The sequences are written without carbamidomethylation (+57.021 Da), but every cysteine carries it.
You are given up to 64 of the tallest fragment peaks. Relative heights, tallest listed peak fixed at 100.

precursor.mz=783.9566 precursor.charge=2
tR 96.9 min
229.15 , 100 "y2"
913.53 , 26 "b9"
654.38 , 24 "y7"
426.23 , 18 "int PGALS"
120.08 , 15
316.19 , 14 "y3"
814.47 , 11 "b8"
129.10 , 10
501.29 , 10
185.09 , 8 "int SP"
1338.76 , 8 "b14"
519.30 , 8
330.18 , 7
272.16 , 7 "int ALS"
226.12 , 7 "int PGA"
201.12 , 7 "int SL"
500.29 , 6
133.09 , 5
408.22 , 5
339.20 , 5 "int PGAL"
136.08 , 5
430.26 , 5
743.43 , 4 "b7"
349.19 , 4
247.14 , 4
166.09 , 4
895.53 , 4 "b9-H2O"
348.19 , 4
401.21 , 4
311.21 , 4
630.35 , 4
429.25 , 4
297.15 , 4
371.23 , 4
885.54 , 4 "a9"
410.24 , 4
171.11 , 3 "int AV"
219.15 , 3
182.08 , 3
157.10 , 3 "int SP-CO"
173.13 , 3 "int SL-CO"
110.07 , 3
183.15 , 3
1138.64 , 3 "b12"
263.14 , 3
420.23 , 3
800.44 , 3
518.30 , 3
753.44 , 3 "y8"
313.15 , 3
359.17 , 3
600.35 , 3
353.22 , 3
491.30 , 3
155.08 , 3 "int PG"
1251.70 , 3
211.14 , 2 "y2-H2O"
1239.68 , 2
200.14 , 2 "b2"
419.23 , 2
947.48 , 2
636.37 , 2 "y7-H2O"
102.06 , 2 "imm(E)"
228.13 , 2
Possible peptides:
#1 AKETSLLAVPGALSPL | 99%
Elemental formula: C71H123N17O22; Theoretical neutral mass: 1565.9029 Da; Intensity explained: 62%; Bonds covered: 7 of 15; Organism: Homo sapiens; Measured neutral mass: 1565.899 Da

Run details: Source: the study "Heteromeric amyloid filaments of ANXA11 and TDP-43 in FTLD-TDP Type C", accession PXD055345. The sample was prepared from Homo sapiens. The sample: material: prefrontal cortex, sarkosyl-insoluble filament extract; clinical group: FTLD-TDP type C; extract: sarkosyl-insoluble, chymotrypsin digest; fraction: 1. For digestion, chymotrypsin was used. The measurements used Q Exactive Plus as the mass spectrometer and HCD for fragmentation.